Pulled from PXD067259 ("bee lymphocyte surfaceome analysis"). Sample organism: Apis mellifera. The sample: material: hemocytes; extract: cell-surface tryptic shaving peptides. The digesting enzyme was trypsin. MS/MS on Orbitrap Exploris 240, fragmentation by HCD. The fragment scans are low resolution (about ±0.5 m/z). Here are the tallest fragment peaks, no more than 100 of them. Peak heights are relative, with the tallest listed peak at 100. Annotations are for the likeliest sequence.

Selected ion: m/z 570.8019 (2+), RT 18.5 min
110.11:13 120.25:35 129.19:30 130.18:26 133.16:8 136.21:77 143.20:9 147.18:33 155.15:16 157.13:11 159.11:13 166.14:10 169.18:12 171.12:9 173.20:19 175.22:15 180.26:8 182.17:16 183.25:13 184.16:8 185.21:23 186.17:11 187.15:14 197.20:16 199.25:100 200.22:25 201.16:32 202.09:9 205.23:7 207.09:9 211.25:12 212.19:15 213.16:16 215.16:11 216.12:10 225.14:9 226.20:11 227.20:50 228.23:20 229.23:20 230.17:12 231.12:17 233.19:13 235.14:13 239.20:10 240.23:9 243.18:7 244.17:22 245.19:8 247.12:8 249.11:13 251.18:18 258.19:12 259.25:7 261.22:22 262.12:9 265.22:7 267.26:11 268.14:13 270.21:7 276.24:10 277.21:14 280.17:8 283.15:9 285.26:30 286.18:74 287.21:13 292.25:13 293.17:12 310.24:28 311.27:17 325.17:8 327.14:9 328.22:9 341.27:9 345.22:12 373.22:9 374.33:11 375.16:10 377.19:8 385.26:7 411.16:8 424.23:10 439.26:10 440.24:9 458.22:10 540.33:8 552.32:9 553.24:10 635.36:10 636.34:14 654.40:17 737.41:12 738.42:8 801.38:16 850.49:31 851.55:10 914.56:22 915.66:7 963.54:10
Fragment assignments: 147.18 y1 +K, 310.24 y2 +Y, 439.26 y3 +E, 540.33 y4 +T, 654.40 y5 +N, 801.38 y6 +M(+15.99), 914.56 y7 +L, 227.20 b2 +IL, 129.19 y1-H2O, 292.25 y2-H2O, 636.34 y5-H2O, 199.25 a2, 136.21 Imm-Y, 915.66 y7 iso1
Peptide: ILLM(+15.99)NTEYK (firm, 99%)
Mods: oxidation on M4; Molecular formula: C51H85N11O16S; Calculated monoisotopic mass: 1139.5896 Da; Measured neutral mass: 1139.589 Da; Order taken from the database: none